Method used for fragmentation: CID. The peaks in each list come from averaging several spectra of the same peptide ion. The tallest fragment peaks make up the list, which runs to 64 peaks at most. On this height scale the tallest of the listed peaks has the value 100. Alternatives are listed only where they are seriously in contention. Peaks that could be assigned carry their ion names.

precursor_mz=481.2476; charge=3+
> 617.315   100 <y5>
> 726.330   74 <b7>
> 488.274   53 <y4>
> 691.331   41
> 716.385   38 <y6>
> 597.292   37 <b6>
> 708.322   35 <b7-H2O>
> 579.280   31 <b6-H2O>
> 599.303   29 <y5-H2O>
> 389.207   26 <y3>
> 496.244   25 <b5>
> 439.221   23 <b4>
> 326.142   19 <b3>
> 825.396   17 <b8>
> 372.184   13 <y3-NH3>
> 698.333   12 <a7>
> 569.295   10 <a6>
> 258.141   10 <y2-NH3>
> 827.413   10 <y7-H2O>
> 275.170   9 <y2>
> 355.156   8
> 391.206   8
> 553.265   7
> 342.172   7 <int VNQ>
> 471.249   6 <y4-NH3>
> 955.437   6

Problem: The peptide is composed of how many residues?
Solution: Its length is 13 residues.

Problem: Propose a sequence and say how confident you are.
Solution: STHLGTEVEVNQK (99%)

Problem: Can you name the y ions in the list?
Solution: y2, y3, y4, y5 and y6.

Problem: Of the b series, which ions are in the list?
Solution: b3, b4, b5, b6, b7 and b8.

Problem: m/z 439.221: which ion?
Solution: m/z 439.221 is identified as b4, representing the first 4 residues (STHL), charge 1+.